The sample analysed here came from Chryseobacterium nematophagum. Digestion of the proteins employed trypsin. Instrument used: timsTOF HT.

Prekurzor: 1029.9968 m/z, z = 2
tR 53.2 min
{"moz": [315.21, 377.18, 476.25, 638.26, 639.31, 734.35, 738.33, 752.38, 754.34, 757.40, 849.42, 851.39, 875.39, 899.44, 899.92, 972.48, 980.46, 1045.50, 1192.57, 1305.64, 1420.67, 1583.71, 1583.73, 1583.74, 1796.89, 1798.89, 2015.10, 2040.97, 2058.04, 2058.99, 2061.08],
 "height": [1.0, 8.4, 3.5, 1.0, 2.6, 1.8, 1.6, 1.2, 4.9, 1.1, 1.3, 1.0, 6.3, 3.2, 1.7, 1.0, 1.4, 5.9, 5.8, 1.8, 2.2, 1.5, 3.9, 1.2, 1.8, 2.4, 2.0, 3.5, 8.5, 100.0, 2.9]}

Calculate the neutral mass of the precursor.
With 1.00728 as the proton mass, (m/z − 1.00728) × 2 = 2057.979 Da.

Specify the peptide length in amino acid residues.
Length: 17 residues.

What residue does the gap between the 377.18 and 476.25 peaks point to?
The difference is 99.07, which corresponds to valine (V), residue mass 99.07.

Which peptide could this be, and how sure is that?
VYNVYDIFGLHEGEFEK [0.99]

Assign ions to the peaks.
738.33 → y6
875.39 → y7
1045.50 → y9
1192.57 → y10
1305.64 → y11
1420.67 → y12
1583.74 → y13
980.46 → y16++
377.18 → b3
476.25 → b4
639.31 → b5
754.34 → b6
849.42 → b7-H2O
2058.99 → p

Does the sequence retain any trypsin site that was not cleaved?
Missed cleavages: none.

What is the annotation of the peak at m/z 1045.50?
The ion observed at m/z 1045.50 is y9. It represents the last 9 residues (GLHEGEFEK), charge 1+.

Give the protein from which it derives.
Phosphoribosylformylglycinamidine synthase (D1632_12975, A0A3M7L7D6), residues 38 to 54 (not unique: other genes encoding it, 1).